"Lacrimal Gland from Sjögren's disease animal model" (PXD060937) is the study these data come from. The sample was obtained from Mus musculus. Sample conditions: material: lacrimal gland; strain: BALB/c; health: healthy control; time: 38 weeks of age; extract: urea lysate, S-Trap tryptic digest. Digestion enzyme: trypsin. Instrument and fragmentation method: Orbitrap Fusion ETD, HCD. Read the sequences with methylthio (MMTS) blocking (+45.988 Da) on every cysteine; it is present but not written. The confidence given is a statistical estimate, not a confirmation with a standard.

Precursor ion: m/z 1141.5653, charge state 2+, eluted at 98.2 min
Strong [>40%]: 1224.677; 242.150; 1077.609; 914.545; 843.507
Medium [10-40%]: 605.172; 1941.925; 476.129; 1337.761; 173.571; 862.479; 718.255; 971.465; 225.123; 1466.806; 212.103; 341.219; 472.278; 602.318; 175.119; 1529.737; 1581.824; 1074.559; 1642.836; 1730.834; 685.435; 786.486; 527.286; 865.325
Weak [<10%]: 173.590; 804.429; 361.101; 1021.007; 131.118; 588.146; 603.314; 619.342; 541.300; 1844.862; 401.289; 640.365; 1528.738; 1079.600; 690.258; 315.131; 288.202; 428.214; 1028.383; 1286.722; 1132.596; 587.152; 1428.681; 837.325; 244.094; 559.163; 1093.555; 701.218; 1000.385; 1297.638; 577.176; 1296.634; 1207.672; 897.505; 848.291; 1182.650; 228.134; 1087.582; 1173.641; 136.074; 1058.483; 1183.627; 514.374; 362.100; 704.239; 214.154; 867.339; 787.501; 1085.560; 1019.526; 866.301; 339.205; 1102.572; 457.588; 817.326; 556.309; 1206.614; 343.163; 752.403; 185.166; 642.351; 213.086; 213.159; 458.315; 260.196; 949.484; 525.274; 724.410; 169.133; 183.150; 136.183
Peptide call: IQVPNCDEIFYAGTGNLLLR
Est. probability: 99%
Elemental formula: C101H160N26O30S2
Error: -3.3 ppm
Explained intensity: 64%
Bond coverage: 17 of 19
Protein: Coatomer subunit alpha (Copa, Q8CIE6)
Protein's organism: Mus musculus
Order taken from the database: I1-Q2, G15-N16
Assigned peaks: 136.07 -> imm. Y | 175.12 -> y1 | 212.10 -> internal-PN | 214.15 -> a2 | 225.12 -> b2-NH3 | 228.13 -> internal-QV | 242.15 -> b2 | 288.20 -> y2 | 341.22 -> b3 | 361.10 -> internal-PNC | 401.29 -> y3 | 476.13 -> internal-PNCD | 514.37 -> y4 | 605.17 -> internal-PNCDE | 685.44 -> y6 | 718.26 -> internal-PNCDEI | 786.49 -> y7 | 843.51 -> y8 | 914.55 -> y9 | 971.47 -> y17^2 | 1021.01 -> y18^2 | 1077.61 -> y10 | 1224.68 -> y11 | 1337.76 -> y12 | 1466.81 -> y13 | 1581.82 -> y14 | 1730.83 -> y15 | 1844.86 -> y16 | 1941.93 -> y17